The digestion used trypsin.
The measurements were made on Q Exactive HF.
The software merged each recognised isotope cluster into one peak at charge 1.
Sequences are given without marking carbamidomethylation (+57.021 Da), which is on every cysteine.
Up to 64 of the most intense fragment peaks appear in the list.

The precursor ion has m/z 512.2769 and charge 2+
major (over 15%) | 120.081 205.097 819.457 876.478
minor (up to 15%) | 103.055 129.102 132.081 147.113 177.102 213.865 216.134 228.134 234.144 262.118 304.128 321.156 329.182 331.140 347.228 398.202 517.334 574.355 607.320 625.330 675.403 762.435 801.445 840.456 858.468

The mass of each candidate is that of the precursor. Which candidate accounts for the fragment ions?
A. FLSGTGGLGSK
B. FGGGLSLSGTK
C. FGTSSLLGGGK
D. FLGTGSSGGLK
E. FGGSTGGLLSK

Candidate E. How many b and y ions match? 3 for A, 6 for B, 5 for C, 2 for D and 11 for E.

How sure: high, 99%
Fragment ions:
F immonium 120.081
y1-H2O 129.102
y1 147.113
a2 177.102
b2 205.097
y2-H2O 216.134
int(GGL) 228.134
y2 234.144
b3 262.118
int(TGGL) 329.182
b4-H2O 331.140
y3 347.228
y5 517.334
y6 574.355
y7 675.403
y8 762.435
y9-H2O 801.445
y9 819.457
y10-H2O 858.468
y10 876.478